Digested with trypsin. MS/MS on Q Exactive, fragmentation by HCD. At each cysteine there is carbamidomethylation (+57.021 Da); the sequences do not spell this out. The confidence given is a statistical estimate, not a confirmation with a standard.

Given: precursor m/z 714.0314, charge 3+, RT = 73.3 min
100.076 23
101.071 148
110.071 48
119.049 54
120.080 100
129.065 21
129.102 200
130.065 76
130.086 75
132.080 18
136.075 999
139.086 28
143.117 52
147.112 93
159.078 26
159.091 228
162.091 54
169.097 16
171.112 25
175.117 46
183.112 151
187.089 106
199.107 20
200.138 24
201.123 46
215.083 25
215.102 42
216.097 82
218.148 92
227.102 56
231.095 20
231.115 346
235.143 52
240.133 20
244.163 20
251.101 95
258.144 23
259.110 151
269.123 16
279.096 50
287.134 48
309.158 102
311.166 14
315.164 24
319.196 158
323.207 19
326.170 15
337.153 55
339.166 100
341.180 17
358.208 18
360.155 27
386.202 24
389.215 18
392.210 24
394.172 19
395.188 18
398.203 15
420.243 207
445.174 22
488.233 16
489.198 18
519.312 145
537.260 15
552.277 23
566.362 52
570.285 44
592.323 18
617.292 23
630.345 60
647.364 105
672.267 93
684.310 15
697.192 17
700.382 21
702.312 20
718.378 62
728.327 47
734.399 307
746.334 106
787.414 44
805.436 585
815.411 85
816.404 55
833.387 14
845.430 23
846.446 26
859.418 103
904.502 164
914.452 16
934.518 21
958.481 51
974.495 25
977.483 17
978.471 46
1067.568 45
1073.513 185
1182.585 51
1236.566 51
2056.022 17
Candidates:
1. [+26.0157]-TMTEKEIVDYVASQVTTAK (prob. 0.85)
Mods: an acetaldehyde adduct on the N-terminus; Calculated monoisotopic mass: 2139.0769 Da; Mass error: -2.1 ppm; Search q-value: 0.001; Order not fixed by the main ion series: T1-M2
Fragment ions:
100.08	a1+
101.07	immonium Q
129.10	y1-H2O+
130.09	y1-NH3+
136.08	immonium Y
143.12	VA-CO internal
147.11	y1+
171.11	VA internal
200.14	y2-H2O+
201.12	y2-NH3+
215.10	VD internal
216.10	SQ internal
218.15	y2+
231.10	TE internal
231.12	a2+
240.13	EK-H2O internal
251.10	DY-CO internal
258.14	EK internal
259.11	b2+
269.12	ASQ-H2O internal
279.10	DY internal
287.13	ASQ internal
315.16	SQV internal
319.20	y3+
360.16	b3+
386.20	VASQ internal
420.24	y4+
488.23	TEKE internal
489.20	b4+
519.31	y5+
537.26	b9++
617.29	b5+
630.35	y6-NH3+
647.36	y6+
728.33	b6-H2O+
734.40	y7+
746.33	b6+
805.44	y8+
859.42	b7+
904.50	y9+
958.48	b8+
1067.57	y10+
1073.51	b9+
1182.59	y11+
1236.57	b10+